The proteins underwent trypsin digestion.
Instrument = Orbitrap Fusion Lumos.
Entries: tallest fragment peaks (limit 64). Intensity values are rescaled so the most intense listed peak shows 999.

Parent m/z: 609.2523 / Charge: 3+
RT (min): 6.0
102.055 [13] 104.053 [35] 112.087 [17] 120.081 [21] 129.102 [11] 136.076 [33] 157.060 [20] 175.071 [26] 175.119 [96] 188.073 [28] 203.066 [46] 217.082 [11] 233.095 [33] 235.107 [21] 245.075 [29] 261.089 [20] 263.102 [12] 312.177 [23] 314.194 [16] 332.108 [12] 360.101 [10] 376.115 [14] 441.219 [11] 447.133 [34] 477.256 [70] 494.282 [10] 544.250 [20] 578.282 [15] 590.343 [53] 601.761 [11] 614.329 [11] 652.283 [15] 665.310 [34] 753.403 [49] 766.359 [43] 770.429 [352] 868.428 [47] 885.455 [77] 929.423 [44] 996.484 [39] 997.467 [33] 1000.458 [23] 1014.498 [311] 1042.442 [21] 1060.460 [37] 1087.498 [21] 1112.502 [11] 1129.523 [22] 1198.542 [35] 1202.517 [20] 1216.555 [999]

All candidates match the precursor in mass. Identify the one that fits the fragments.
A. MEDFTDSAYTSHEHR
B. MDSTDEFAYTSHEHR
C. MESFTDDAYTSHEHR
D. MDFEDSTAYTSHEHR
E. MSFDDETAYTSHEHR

The answer is A.

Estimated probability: 99%
Matched peaks: 102.055 [imm E], 104.053 [imm M], 112.087 [imm R-17], 120.081 [imm F], 136.076 [imm Y], 175.119 [y1], 233.095 [a2], 261.089 [b2], 312.177 [y2], 376.115 [b3], 441.219 [y3], 544.250 [y9^2], 578.282 [y4], 601.761 [y10^2], 652.283 [y11^2], 665.310 [y5], 766.359 [y6], 929.423 [y7], 1000.458 [y8], 1087.498 [y9], 1202.517 [y10]